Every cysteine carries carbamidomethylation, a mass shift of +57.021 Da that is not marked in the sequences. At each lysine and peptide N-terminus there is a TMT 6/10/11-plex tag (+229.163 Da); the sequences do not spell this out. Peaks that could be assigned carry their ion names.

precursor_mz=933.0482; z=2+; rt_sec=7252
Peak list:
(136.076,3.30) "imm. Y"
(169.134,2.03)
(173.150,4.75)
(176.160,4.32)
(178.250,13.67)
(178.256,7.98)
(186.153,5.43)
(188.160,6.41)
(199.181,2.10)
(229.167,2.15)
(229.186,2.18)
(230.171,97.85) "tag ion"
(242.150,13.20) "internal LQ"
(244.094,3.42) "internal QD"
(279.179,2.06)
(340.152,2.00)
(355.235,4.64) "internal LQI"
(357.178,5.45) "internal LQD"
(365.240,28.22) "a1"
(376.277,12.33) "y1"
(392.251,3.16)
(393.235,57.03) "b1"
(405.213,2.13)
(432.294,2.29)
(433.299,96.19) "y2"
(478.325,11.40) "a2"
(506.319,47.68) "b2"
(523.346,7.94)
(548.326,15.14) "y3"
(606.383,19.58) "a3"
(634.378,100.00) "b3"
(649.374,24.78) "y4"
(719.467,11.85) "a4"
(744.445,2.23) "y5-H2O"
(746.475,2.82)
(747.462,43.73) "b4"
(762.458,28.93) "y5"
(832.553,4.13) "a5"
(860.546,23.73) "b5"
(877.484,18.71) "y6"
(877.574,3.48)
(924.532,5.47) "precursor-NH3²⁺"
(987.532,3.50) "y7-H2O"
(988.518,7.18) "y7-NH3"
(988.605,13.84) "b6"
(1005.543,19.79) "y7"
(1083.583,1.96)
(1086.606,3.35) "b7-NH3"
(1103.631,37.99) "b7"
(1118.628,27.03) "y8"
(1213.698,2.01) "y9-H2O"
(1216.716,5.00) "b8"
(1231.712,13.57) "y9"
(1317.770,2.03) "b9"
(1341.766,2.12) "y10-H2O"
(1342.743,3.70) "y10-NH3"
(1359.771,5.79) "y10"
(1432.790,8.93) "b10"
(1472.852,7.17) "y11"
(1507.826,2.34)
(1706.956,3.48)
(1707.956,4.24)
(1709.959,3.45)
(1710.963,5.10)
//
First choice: YLQILQDITDGK [very strong]
Mods: only the fixed ones; Calculated monoisotopic mass: 1864.0712 Da; Precursor error: +5.7 ppm; Intensity explained: 90%; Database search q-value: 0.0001; Organism: Desulfitobacterium hafniense; Order taken from the database: none

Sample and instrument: Material from Desulfitobacterium hafniense DCB-2 was analysed. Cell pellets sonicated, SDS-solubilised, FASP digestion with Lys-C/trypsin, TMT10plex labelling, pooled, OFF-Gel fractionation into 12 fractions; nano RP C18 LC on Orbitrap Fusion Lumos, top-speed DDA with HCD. Enzyme: trypsin. Run on Orbitrap Fusion Lumos, fragmented with HCD.